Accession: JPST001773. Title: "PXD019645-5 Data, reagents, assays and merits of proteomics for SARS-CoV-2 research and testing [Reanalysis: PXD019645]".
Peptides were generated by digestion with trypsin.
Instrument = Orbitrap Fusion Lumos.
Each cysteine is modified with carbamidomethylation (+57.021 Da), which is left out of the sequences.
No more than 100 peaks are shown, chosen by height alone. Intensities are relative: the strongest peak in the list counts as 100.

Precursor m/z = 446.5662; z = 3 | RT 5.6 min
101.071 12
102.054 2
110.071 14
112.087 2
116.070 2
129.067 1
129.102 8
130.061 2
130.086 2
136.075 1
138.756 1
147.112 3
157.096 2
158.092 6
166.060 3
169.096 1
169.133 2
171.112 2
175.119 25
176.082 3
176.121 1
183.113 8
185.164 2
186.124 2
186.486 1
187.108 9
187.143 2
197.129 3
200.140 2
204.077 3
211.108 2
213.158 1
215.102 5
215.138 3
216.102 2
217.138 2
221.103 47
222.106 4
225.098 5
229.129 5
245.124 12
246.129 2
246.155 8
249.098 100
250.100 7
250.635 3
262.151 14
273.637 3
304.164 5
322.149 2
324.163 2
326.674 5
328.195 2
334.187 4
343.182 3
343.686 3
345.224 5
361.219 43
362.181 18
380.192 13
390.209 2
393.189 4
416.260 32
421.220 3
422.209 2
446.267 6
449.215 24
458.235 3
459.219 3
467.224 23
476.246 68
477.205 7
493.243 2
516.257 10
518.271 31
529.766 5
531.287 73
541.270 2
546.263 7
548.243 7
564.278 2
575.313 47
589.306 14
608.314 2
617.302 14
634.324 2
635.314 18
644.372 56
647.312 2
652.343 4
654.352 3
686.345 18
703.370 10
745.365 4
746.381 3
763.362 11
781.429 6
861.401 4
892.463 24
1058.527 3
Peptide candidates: {"ELHSPAQVDVSR": "99%"}
Error: +2.4 ppm
Backbone bonds with an ion: 9 of 11
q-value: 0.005
Neutral mass: 1336.677 Da
Labelled peaks:
101.07 → immonium Q
102.05 → a1
110.07 → immonium H
112.09 → immonium R-NH3
158.09 → y1-NH3
169.10 → PA internal
175.12 → y1
176.12 → y1 isotope
187.11 → VS internal
215.10 → VD internal
215.14 → a2
225.10 → HS internal
245.12 → y2-NH3
246.13 → y2-NH3 isotope
262.15 → y2
273.64 → b5-H2O^2
322.15 → HSP internal
343.18 → y6-H2O^2
361.22 → y3
362.18 → b3-H2O
380.19 → b3
393.19 → HSPA internal
449.22 → b4-H2O
458.24 → y4-H2O
459.22 → y4-NH3
467.22 → b4
476.25 → y4
529.77 → b10-H2O^2
546.26 → b5-H2O
564.28 → b5
575.31 → y5
617.30 → b6-H2O
635.31 → b6
686.35 → y6-NH3
703.37 → y6
745.37 → b7-H2O
1058.53 → b10-H2O